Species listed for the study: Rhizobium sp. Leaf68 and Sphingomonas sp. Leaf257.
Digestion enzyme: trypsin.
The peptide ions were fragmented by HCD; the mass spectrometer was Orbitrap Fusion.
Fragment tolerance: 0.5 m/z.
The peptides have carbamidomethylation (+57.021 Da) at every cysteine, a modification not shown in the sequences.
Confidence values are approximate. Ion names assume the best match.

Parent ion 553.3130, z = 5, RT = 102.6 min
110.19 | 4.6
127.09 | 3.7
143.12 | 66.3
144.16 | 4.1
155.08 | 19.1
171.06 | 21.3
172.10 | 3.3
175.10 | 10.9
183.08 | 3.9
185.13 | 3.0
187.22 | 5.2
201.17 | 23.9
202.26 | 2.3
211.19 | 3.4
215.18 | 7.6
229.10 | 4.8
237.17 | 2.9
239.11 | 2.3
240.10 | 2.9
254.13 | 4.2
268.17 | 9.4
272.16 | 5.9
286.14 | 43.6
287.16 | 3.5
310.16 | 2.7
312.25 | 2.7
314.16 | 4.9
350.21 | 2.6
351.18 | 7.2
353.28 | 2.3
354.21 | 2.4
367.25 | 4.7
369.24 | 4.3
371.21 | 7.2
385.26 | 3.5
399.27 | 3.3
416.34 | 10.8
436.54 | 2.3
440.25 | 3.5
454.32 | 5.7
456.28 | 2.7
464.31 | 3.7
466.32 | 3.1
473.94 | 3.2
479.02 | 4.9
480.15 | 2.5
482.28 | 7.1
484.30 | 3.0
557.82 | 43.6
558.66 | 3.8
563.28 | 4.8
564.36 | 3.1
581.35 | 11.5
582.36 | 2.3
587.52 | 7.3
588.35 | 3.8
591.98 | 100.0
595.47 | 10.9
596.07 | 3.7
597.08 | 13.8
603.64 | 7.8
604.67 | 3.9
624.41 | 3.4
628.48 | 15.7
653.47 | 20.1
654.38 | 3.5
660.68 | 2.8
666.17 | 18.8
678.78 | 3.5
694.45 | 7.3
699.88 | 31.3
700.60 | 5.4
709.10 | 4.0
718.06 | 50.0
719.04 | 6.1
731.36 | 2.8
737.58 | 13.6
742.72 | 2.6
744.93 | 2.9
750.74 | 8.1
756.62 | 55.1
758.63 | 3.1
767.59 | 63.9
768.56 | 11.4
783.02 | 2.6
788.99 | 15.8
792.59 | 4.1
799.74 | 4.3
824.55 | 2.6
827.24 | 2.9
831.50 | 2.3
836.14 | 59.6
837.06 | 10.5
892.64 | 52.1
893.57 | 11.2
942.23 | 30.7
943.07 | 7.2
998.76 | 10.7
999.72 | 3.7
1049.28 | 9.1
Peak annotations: 175.10 -> y1 +R, 312.25 -> y2 +H, 440.25 -> y3 +Q, 624.41 -> y5 +AL, 597.08 -> y10^2, 653.47 -> y11^2 +I, 718.06 -> y12^2 +E, 767.59 -> y13^2 +V, 836.14 -> y14^2 +H, 557.82 -> y14^3, 892.64 -> y15^2 +I, 595.47 -> y15^3, 942.23 -> y16^2 +V, 628.48 -> y16^3, 998.76 -> y17^2 +L, 666.17 -> y17^3, 1049.28 -> y18^2 +T, 699.88 -> y18^3, 756.62 -> y20^3 +GL, 788.99 -> y21^3 +P, 171.06 -> b2 +GI, 286.14 -> b3 +D, 399.27 -> b4 +L, 143.12 -> a2, 737.58 -> y19^3 or b21^3, 750.74 -> y20-H2O^3 or y20-NH3^3
Best candidate: GIDLPGLTLVIHVEIPRDAEALQHR
Probability correct: 99%
Calculated mass: 2761.5239 Da
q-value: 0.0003
Observed mass: 2761.529 Da
Residues the ladder does not order: G1-I2, G6-L7, P16-E20, A21-L22